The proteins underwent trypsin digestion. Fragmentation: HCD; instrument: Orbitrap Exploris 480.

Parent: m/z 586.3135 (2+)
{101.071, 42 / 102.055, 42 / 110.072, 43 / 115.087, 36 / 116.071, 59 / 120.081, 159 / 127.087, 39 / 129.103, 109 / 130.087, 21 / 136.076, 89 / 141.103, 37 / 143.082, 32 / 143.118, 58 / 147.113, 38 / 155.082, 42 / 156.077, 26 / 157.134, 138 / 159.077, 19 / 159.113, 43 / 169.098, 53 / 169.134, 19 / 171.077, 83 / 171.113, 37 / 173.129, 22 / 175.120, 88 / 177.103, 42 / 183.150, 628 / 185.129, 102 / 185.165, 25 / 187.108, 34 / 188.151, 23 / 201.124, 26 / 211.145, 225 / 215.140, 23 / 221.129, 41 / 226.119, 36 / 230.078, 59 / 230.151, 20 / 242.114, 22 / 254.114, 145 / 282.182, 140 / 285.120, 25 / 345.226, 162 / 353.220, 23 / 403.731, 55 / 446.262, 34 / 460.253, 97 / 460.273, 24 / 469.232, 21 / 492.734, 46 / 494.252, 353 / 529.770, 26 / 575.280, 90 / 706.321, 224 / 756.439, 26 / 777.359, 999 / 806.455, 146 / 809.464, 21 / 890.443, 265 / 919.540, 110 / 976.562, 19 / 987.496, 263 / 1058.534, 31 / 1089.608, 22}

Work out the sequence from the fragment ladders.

For the precursor at m/z 586.3135 in charge state 2+, the neutral mass is 1170.612 Da.

y series, C-terminal end first, starting from the mass of water plus a proton (19.018):
y1 175.120: +156.102 = R
y3 345.226: +170.106 = a gap that could be A + V, or G + L/I
y4 460.253: +115.027 = D
y5 575.280: +115.027 = D
y6 706.321: +131.041 = M
y7 777.359: +71.038 = A
y8 890.443: +113.084 = L/I
y9 987.496: +97.053 = P
y10 1058.534: +71.038 = A
MH+ minus the last y ion: 113.09 = L/I

Series: b; read from: N-terminus; start: a proton (1.007):
b2 185.129: +184.122 = a gap that could be A + L/I
b3 282.182: +97.053 = P

Result: LAPLAMDD{170.106}R, incomplete where a mass is shown. Any L could be I.

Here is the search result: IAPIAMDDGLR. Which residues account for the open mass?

GL accounts for the 170.106 gap (calc. 170.106).
The peptide's calculated mass is 1170.607 Da.

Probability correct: 0.99
Annotation: {"internal AP-CO": 141.103, "internal GL-CO": 143.118, "a2": 157.134, "internal AP": 169.098, "internal GL": 171.113, "y1": 175.120, "internal PI-CO": 183.150, "b2": 185.129, "internal PI": 211.145, "b3": 282.182, "y3": 345.226, "internal APIA": 353.220, "y4": 460.253, "y9^2": 494.252, "y10^2": 529.770, "y5": 575.280, "y6": 706.321, "y7": 777.359, "y8": 890.443, "y9": 987.496, "y10": 1058.534}